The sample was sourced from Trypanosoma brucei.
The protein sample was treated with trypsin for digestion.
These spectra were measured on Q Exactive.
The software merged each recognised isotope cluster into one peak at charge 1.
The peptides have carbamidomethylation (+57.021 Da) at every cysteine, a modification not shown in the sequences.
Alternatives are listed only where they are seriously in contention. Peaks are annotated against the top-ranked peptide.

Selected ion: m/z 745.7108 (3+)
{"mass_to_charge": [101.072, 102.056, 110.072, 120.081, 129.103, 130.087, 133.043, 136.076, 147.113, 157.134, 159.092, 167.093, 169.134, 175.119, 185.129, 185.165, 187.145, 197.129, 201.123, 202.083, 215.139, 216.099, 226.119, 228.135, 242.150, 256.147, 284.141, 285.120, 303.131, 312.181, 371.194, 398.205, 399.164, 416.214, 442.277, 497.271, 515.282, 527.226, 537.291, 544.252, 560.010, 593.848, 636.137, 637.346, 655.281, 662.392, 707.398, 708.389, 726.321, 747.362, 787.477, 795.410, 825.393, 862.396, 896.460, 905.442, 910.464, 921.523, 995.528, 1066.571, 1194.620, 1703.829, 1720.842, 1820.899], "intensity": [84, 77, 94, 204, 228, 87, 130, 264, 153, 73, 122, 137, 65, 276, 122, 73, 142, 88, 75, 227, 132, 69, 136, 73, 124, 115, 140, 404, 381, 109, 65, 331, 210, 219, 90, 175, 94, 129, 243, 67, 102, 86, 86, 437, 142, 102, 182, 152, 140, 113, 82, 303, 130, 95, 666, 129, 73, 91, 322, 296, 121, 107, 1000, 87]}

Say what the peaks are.
imm(Q): 101.072
imm(E): 102.056
imm(H): 110.072
imm(W): 159.092
VP-28 internal: 169.134
y1: 175.119
TL-28 internal: 187.145
VP internal: 197.129
VT internal: 201.123
b2: 202.083
TL internal: 215.139
NT internal: 216.099
PW-28 internal: 256.147
PW internal: 284.141
b3-18: 285.120
b3: 303.131
y2: 312.181
y7(2+): 398.205
PWD internal: 399.164
b4: 416.214
b5-18: 497.271
b5: 515.282
PWDQ internal: 527.226
y5: 637.346
PWDQQ internal: 655.281
y6: 708.389
PWDQQA internal: 726.321
y7: 795.410
y8: 896.460
y16(2+): 910.464
y9: 995.528
y10: 1066.571
y11: 1194.620
y15-17: 1703.829
y15: 1720.842

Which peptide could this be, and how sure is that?
SNTLVPWDQQAVTSAPEVHR
Confidence in the match: near certain, 99%

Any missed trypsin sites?
No site was missed.